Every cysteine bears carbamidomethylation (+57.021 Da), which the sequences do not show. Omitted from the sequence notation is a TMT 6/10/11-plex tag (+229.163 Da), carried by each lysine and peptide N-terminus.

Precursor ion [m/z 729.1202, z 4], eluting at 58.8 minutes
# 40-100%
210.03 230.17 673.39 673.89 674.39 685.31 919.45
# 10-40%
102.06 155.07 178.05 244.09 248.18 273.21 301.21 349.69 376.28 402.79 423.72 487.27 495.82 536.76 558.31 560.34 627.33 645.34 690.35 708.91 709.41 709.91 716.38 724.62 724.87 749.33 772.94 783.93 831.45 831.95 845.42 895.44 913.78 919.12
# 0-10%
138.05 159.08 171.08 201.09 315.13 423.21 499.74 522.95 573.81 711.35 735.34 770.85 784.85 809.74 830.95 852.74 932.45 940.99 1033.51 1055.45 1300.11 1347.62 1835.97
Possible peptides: unknown
Precursor neutral mass: 2912.452 Da

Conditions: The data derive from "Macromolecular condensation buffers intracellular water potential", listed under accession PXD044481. The sample was obtained from Mus musculus. Primary mouse lung fibroblasts were adapted for two weeks to different temperatures and medium osmolarities to study proteome and phosphoproteome adaptation to changes in water potential. Ten samples (five conditions in duplicate) were TMT-labelled, pooled and fractionated. Enzyme: trypsin. Instrument = Q Exactive; fragmentation = HCD.